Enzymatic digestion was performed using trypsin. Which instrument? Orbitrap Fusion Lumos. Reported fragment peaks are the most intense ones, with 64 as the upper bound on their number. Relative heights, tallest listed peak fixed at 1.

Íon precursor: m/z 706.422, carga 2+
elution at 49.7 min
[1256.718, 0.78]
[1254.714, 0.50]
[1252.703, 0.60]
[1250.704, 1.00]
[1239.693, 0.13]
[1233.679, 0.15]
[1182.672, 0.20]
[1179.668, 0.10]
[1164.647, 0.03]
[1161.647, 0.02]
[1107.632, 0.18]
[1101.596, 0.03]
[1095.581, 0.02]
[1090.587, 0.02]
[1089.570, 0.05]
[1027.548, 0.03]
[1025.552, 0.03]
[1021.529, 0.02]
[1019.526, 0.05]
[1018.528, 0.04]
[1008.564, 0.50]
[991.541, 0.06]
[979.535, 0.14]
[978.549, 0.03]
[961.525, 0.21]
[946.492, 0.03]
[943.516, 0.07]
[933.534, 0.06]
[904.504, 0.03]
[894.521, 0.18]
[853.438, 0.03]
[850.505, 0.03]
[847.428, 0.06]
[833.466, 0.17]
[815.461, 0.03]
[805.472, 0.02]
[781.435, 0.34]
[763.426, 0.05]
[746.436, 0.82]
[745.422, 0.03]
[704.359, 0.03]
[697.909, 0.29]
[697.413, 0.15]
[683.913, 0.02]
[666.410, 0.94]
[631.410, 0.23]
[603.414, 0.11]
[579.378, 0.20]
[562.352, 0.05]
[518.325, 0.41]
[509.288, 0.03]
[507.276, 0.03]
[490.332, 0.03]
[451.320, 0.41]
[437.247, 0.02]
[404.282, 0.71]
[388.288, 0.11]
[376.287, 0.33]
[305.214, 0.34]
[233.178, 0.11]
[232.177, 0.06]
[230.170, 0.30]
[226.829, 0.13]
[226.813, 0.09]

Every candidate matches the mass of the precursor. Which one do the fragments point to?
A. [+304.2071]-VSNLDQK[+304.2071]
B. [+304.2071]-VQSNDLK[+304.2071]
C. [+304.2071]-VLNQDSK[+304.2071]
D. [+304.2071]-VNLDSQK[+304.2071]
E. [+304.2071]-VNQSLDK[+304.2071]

D. Count of matched b and y ions: 6 for A, 4 for B, 6 for C, 12 for D and 6 for E.

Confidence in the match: 0.99
Fragment ions: 451.320 -> y1+, 579.378 -> y2+, 666.410 -> y3+, 781.435 -> y4+, 894.521 -> y5+, 1008.564 -> y6+, 404.282 -> b1+, 518.325 -> b2+, 631.410 -> b3+, 746.436 -> b4+, 833.466 -> b5+, 961.525 -> b6+, 562.352 -> y2-NH3+, 763.426 -> y4-H2O+, 991.541 -> y6-NH3+, 815.461 -> b5-H2O+, 943.516 -> b6-H2O+, 376.287 -> a1+, 490.332 -> a2+, 603.414 -> a3+, 805.472 -> a5+, 933.534 -> a6+, 697.413 -> precursor-H2O++, 697.909 -> precursor-NH3++, 305.214 -> intact tag